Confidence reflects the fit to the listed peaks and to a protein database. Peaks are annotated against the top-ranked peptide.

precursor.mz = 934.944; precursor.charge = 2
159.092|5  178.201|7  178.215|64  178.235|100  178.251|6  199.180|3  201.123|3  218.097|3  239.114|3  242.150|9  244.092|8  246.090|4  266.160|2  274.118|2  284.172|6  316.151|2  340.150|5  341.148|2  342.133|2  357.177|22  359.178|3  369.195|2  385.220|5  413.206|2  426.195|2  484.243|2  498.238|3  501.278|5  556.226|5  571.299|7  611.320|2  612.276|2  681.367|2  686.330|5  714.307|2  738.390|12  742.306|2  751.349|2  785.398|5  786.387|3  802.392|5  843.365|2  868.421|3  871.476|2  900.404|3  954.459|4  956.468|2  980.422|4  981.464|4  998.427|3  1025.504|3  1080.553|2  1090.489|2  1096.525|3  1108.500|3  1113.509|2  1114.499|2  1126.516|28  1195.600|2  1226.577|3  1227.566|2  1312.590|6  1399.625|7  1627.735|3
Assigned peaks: imm(W) at 159.092, b2 at 242.150, y2-H2O at 266.160, y2 at 284.172, internal DIS at 316.151, b3-NH3 at 340.150, internal PED at 342.133, b3 at 357.177, y3 at 385.220, internal PEDVD at 556.226, y4 at 571.299, y5 at 686.330, internal PEDVDW at 742.306, y6 at 785.398, y9-H2O at 1108.500, y9 at 1126.516, y10 at 1312.590, y11 at 1399.625, y13 at 1627.735
Leading candidate: LQDISWPEDVDWTHK (secure)
Modifications: none
Chemical formula: C85H121N21O27
Monoisotopic mass: 1867.8741 Da
Share of listed intensity explained: 30%
Cleavages seen: 10 of 14
Order not shown by the fragments: L1-Q2, P7-D9, H14-K15

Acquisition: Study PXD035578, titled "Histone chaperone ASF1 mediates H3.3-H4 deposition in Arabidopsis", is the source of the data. The sample was prepared from Arabidopsis thaliana. The study asks whether the Arabidopsis histone chaperone ASF1 works with the HIRA (H3.3) or CAF-1 (H3.1) deposition pathway. Immunoprecipitation-mass spectrometry of tagged ASF1A and ASF1B from inflorescences identified interacting proteins, alongside genetic, chromatin and transcriptomic analyses of asf1 mutants. The sample: strain: Col-0; method: IP-MS, 140 min gradient, Orbitrap. The sample was digested using trypsin. Spectra were acquired by HCD fragmentation.